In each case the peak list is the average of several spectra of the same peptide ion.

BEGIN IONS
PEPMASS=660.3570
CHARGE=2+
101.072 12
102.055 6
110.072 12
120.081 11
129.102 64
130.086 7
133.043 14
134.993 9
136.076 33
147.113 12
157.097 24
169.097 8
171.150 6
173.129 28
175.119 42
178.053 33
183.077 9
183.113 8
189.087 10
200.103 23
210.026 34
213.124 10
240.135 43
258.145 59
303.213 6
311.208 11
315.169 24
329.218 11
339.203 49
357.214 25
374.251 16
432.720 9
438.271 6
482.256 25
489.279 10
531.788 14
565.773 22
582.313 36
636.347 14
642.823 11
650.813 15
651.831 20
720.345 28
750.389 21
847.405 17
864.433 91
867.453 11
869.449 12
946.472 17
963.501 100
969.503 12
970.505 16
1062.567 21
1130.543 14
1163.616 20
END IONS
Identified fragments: 175.119 y1; 303.213 y2; 374.251 y3; 489.279 y4; 636.347 y5; 750.389 y6; 864.433 y7; 432.720 y7²⁺; 963.501 y8; 482.256 y8²⁺; 1062.567 y9; 531.788 y9²⁺; 1163.616 y10; 582.313 y10²⁺; 157.097 b2; 258.145 b3; 357.214 b4; 946.472 b9; 847.405 y7-NH3; 240.135 b3-H2O; 339.203 b4-H2O; 438.271 b5-H2O; 129.102 a2; 329.218 a4; 315.169 DAK internal; 120.081 imm(F)
Candidates: {"GVTVVNNFDAKR": "confident, 99%"}
Mods: none
Molecular formula: C57H94N18O18
Calculated mass: 1318.6993 Da
Share of listed intensity explained: 63%
Protein match: Outer membrane lipoprotein Blc (blc, P0A901)
Position in protein: 27-38
Species: Escherichia coli
Residues whose order the peaks leave open: G1-V2

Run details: The sample material stems from Escherichia coli. Fragmentation = HCD.